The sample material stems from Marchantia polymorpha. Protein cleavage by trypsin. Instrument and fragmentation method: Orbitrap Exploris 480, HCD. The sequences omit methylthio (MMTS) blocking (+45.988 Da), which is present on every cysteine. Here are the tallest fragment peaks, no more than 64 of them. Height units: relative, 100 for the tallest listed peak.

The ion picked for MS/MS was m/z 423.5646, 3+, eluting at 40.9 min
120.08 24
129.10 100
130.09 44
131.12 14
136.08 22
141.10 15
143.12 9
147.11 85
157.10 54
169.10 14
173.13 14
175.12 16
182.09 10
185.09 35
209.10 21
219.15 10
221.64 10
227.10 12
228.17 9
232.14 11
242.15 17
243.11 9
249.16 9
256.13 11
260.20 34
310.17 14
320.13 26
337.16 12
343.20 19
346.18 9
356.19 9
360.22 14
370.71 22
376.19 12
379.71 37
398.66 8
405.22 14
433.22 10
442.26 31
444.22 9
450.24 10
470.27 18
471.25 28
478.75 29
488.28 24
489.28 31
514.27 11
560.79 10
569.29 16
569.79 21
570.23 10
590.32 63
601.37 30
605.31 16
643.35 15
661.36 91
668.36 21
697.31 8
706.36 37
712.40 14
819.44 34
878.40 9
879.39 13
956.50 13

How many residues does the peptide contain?
11 amino acid residues.

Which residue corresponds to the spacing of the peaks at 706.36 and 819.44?
The gap is 113.08, which matches leucine or isoleucine (L/I), residue mass 113.08.

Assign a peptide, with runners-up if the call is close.
IQAHLTSEELK, 0.99

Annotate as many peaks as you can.
m/z 147.11: y1
m/z 260.20: y2
m/z 605.31: y5
m/z 706.36: y6
m/z 819.44: y7
m/z 956.50: y8
m/z 478.75: y8²⁺
m/z 514.27: y9²⁺
m/z 242.15: b2
m/z 450.24: b4
m/z 129.10: y1-H2O
m/z 130.09: y1-NH3
m/z 569.29: y10-H2O²⁺
m/z 569.79: y10-NH3²⁺
m/z 433.22: b4-NH3
m/z 337.16: int. QAH

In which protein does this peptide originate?
G domain-containing protein (AXG93_625s1030, A0A176VCC6), residues 352 to 362; the same sequence is also encoded elsewhere (other genes: 1).

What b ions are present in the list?
b2 and b4.